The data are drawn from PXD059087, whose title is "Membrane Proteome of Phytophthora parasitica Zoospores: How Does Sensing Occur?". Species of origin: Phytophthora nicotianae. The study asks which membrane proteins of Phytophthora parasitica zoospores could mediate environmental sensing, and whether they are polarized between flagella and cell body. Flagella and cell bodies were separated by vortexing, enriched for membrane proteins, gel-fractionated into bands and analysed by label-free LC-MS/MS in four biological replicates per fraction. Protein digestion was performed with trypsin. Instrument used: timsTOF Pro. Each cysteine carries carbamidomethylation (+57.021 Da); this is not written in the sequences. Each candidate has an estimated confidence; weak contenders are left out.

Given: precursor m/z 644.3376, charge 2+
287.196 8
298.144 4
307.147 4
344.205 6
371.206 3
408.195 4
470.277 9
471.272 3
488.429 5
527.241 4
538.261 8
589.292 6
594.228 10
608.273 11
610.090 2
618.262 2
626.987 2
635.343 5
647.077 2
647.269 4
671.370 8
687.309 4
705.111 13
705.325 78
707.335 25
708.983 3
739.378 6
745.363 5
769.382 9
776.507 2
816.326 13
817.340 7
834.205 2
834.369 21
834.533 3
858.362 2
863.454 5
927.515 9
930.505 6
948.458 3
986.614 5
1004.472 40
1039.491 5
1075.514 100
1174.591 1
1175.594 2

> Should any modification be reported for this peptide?
None to report.

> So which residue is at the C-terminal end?
Lysine, written K.

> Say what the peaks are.
y2 = 307.147 | y3 = 408.195 | y5 = 608.273 | y6 = 705.325 | y7 = 834.369 | y9 = 1004.472 | y10 = 1075.514 | y10 2+ = 538.261 | y11 = 1174.591 | y6-H2O = 687.309 | y7-NH3 = 817.340 | y11 isotope = 1175.594

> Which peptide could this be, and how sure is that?
IVAGLEPEATCK - 0.99

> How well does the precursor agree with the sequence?
Since the calculated m/z is 644.3343, the error works out to +5.1 ppm.

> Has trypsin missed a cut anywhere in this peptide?
Missed sites: 0.

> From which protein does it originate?
TRAF3-interacting protein 1 (L917_04070, W2LQQ0), residues 340 to 351; the same sequence is also encoded elsewhere (other genes: 2).

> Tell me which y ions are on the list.
y2, y3, y5, y6, y7, y9, y10 and y11.